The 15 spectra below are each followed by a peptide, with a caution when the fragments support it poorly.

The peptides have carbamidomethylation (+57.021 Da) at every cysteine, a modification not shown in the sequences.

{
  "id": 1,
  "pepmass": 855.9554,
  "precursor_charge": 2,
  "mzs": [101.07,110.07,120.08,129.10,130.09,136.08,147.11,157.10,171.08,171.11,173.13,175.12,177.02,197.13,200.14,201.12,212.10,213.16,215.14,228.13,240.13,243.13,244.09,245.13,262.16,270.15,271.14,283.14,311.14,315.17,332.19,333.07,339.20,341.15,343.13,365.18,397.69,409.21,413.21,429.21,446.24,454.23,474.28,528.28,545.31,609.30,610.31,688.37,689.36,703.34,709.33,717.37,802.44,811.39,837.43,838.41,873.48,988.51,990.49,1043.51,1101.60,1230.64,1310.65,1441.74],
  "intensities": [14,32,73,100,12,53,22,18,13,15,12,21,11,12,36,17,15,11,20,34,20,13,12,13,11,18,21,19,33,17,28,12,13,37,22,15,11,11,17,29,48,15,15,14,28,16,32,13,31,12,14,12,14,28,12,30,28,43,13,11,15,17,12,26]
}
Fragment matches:
* 175.12 = y1
* 689.36 = y6
* 802.44 = y7
* 873.48 = y8
* 988.51 = y9
* 1101.60 = y10
* 1230.64 = y11
* 1441.74 = y13
* 837.43 = b7
* 101.07 = immonium Q
Best candidate: [Acetyl]-ILPNEIDAIGITN[Deamidated]QR picked at isotope +1
Match confidence: moderate
Alternatives: [Acetyl]-ILPN[Deamidated]EIDAIGITN[Deamidated]QR [very low]; [Acetyl]-ILPN[Deamidated]EIDAIGITNQ[Deamidated]R [very low]

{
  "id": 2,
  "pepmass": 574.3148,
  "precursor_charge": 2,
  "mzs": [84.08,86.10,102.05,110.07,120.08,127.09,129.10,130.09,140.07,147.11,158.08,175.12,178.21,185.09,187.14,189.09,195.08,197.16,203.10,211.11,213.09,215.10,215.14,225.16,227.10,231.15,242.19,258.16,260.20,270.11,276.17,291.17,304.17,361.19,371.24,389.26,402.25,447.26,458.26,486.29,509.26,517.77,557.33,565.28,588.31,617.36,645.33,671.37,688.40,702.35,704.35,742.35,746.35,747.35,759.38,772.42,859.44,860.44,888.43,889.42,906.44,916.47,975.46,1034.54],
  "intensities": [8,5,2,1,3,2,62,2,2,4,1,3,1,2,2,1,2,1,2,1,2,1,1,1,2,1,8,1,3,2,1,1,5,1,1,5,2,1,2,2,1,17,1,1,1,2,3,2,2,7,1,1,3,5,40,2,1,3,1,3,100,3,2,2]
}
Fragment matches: no assignments
Best candidate: not identified

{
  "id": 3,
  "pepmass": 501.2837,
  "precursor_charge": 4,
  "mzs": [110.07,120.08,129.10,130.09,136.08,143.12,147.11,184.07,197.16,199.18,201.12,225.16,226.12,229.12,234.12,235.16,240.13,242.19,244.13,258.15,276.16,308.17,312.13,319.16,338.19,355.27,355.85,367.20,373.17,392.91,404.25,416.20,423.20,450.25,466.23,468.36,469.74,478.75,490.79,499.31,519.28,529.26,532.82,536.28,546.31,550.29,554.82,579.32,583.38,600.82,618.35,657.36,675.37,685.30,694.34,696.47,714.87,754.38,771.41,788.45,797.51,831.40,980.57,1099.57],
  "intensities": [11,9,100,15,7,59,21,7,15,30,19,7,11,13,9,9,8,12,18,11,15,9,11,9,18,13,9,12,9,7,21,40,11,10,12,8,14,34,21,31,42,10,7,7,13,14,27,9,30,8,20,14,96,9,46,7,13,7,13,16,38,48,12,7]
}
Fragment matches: no assignments
Best candidate: no reliable match

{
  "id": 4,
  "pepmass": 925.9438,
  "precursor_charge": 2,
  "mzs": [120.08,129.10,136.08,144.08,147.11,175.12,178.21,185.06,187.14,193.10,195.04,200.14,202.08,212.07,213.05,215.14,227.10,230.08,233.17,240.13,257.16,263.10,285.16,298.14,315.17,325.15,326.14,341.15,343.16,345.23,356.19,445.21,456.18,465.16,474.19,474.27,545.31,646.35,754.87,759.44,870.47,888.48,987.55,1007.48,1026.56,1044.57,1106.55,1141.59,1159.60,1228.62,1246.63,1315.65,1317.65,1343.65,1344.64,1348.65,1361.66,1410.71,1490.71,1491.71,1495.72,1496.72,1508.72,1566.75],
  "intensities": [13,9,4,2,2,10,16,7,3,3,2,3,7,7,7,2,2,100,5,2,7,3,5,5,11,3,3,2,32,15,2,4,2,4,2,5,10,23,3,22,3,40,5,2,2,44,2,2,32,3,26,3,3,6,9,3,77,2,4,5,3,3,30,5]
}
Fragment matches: no assignments
Best candidate: none found

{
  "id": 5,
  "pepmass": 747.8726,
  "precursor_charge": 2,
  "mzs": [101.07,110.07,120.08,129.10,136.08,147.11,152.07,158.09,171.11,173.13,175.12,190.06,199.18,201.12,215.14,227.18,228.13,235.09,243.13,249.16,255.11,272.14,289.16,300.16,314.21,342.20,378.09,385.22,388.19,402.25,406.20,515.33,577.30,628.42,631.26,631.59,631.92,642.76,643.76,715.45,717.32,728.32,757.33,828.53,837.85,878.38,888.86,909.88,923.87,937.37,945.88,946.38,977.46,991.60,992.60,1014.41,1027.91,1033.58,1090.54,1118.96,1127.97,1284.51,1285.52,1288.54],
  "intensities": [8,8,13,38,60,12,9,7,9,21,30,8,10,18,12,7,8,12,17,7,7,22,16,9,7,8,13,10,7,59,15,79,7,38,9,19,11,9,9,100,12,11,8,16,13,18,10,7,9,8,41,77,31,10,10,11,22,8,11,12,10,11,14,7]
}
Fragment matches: no assignments
Best candidate: no confident match

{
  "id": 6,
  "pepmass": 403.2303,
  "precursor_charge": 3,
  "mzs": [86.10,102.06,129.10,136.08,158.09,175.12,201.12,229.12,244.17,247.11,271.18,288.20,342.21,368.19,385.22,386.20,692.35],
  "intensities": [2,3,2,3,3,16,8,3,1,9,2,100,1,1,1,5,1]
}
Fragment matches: no assignments
Best candidate: no reliable match

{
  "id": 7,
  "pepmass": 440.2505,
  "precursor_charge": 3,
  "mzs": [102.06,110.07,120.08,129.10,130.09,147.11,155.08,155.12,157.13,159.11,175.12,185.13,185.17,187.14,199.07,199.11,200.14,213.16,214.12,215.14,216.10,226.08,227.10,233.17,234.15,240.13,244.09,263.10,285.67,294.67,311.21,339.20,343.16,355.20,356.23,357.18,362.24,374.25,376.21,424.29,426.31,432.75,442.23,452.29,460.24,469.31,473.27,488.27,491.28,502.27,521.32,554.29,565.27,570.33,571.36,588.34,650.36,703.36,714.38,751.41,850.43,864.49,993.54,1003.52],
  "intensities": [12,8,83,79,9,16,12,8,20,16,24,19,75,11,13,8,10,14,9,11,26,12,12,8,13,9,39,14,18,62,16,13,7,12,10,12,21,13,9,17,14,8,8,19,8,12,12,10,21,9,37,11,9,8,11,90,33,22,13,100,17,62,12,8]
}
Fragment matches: no assignments
Best candidate: none found

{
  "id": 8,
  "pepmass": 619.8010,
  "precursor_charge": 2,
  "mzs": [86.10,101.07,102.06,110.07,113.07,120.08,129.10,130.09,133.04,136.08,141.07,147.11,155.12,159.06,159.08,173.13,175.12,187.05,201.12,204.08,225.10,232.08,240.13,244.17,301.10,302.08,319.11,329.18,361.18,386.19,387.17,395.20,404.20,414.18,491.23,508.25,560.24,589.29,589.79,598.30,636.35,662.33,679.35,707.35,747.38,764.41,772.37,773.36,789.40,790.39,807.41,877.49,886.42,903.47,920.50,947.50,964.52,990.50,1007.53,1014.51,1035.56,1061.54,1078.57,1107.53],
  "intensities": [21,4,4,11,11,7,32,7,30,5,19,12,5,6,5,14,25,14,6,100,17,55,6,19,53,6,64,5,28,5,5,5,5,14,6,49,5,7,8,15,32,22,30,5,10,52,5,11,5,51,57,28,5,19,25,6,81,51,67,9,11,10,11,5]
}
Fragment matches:
* 175.12 = y1
* 361.18 = y3
* 508.25 = y4
* 636.35 = y5
* 764.41 = y6
* 877.49 = y7
* 964.52 = y8
* 1035.56 = y9
* 491.23 = y4-NH3
* 747.38 = y6-NH3
* 947.50 = y8-NH3
* 329.18 = SIQ internal
* 86.10 = immonium L/I
* 101.07 = immonium Q
* 102.06 = immonium E
* 120.08 = immonium F
* 133.04 = immonium C(cam)
Best candidate: [Acetyl]-CASIQKFGER picked at isotope +1
Match confidence: high
Alternatives: none in contention
Modifications: acetylation on the N-terminus; Bond coverage: 8 of 9

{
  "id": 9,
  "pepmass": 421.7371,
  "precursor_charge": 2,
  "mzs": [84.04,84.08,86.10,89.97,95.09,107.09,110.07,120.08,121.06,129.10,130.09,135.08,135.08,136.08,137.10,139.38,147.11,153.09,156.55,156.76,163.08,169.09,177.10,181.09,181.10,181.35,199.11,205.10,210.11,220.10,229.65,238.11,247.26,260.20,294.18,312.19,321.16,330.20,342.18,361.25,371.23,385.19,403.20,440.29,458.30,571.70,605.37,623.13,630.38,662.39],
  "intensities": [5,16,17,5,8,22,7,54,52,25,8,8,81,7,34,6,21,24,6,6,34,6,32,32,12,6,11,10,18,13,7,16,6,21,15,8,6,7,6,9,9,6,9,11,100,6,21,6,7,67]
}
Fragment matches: no assignments
Best candidate: no confident match

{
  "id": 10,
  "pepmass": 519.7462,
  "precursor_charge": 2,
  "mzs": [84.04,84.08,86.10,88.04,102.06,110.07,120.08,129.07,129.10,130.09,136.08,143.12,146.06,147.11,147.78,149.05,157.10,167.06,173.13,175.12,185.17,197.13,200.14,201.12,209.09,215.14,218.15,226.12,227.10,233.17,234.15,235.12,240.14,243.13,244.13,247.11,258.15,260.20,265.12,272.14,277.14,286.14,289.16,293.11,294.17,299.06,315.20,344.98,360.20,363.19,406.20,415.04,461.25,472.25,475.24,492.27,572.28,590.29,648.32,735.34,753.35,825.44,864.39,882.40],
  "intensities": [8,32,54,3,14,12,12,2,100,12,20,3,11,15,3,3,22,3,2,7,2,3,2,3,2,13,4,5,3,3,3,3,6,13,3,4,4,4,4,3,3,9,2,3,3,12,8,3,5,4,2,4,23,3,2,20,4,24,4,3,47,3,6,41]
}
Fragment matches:
* 175.12 = y1
* 289.16 = y2
* 360.20 = y3
* 461.25 = y4
* 590.29 = y5
* 753.35 = y6
* 882.40 = y7
* 272.14 = y2-NH3
* 572.28 = y5-H2O
* 735.34 = y6-H2O
* 864.39 = y7-H2O
* 84.04 = immonium E-H2O
* 86.10 = immonium L/I
* 102.06 = immonium E
* 136.08 = immonium Y
Best candidate: [Acetyl]-IEYETANR picked at isotope +1
Match confidence: high
Alternatives: none in contention
Modifications: acetylation on the N-terminus; Bond coverage: 7 of 7

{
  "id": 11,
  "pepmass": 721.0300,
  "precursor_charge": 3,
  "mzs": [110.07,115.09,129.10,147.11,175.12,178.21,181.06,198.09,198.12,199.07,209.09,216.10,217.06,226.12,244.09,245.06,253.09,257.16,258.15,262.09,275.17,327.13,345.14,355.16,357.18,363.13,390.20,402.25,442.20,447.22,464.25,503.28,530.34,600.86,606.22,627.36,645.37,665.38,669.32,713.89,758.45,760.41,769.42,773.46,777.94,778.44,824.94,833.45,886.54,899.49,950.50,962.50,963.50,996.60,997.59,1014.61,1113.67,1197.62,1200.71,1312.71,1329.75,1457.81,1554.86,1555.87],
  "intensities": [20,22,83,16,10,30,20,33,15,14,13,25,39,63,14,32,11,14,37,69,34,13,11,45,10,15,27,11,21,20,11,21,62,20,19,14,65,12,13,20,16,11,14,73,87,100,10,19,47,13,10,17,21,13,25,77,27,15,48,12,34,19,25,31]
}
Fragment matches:
* 147.11 = y1
* 530.34 = y4
* 645.37 = y5
* 773.46 = y6
* 886.54 = y7
* 1014.61 = y8
* 1113.67 = y9
* 1200.71 = y10
* 600.86 = y10++
* 1329.75 = y11
* 665.38 = y11++
* 1457.81 = y12
* 1554.86 = y13
* 777.94 = y13++
* 899.49 = y15++
* 262.09 = b2
* 363.13 = b3
* 606.22 = b5
* 129.10 = y1-H2O
* 257.16 = y4-NH3++
* 627.36 = y5-H2O
* 996.60 = y8-H2O
* 997.59 = y8-NH3
* 769.42 = y13-NH3++
* 833.45 = y14-H2O++
* 198.09 = b2-CH4SO
* 245.06 = b2-NH3
* 198.12 = PQ-CO internal
* 216.10 = NT internal
* 226.12 = PQ internal
* 244.09 = NE internal
* 327.13 = TNE-H2O internal
* 345.14 = TNE internal
* 355.16 = EPQ internal
* 442.20 = TNEP internal
* 669.32 = PQESVQ internal
* 778.44 = y13++ isotope
* 1555.87 = y13 isotope
Best candidate: M[Oxidation]NTNEPQESVQIKDLNRK picked at isotope +1
Match confidence: very high
Alternatives: none in contention
Modifications: oxidation on M1; Bond coverage: 13 of 17

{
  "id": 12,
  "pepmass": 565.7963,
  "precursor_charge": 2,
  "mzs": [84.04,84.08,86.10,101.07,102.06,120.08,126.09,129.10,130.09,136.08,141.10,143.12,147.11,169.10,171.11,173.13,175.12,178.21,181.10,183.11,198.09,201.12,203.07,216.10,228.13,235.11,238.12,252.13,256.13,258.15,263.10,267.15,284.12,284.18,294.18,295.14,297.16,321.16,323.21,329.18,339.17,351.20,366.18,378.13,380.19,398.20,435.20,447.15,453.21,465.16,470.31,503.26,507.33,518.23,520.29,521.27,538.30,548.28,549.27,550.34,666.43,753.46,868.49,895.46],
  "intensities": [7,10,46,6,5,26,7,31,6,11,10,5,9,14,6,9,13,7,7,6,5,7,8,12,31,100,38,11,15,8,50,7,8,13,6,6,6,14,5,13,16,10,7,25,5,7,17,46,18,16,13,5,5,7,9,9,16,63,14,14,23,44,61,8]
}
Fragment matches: no assignments
Best candidate: no peptide assigned

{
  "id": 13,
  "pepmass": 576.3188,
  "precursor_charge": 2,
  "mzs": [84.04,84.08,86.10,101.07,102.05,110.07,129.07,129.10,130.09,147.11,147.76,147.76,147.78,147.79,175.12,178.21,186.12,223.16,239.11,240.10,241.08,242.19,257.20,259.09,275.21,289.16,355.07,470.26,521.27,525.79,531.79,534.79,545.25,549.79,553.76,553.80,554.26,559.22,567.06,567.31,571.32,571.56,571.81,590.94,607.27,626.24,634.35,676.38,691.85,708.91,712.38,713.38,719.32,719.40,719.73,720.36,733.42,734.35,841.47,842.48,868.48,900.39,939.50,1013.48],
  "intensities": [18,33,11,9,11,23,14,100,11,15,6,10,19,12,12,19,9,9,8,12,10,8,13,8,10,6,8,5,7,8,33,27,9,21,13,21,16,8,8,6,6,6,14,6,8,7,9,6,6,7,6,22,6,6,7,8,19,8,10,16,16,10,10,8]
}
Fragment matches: no assignments
Best candidate: no reliable match

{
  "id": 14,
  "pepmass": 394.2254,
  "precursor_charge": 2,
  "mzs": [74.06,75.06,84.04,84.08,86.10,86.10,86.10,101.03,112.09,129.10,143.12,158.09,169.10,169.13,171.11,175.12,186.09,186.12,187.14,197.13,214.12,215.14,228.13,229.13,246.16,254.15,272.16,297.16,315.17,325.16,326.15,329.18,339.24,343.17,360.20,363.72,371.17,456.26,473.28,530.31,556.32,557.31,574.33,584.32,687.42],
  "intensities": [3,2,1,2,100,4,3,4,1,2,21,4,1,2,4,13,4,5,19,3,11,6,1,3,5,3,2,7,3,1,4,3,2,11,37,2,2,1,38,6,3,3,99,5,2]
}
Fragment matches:
* 175.12 = y1
* 246.16 = y2
* 360.20 = y3
* 473.28 = y4
* 574.33 = y5
* 687.42 = y6
* 158.09 = y1-NH3
* 229.13 = y2-NH3
* 343.17 = y3-NH3
* 456.26 = y4-NH3
* 556.32 = y5-H2O
* 557.31 = y5-NH3
* 186.09 = NA internal
* 187.14 = IT-CO internal
* 197.13 = IT-H2O internal
* 215.14 = IT internal
* 228.13 = IN internal
* 329.18 = TIN internal
* 74.06 = immonium T
* 86.10 = immonium L/I
* 112.09 = immonium R-NH3
Best candidate: [Acetyl]-GITINAR picked at isotope +1
Match confidence: high
Alternatives: none in contention
Modifications: acetylation on the N-terminus; Bond coverage: 6 of 6

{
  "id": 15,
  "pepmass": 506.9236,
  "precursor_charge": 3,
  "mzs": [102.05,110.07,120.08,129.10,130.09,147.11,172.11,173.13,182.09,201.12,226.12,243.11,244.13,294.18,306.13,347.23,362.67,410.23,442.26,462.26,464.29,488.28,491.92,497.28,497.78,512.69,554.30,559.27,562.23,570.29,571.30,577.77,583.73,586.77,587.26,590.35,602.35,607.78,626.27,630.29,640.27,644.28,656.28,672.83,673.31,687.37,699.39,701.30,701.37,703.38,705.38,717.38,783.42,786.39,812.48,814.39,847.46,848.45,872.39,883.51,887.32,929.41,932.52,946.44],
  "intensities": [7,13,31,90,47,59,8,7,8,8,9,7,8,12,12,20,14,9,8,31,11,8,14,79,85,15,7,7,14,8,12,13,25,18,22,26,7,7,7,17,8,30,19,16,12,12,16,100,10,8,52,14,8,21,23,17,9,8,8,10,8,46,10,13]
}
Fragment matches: no assignments
Best candidate: not identified

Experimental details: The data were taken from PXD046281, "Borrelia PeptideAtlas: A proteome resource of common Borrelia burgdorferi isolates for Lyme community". Species of origin: Borreliella burgdorferi. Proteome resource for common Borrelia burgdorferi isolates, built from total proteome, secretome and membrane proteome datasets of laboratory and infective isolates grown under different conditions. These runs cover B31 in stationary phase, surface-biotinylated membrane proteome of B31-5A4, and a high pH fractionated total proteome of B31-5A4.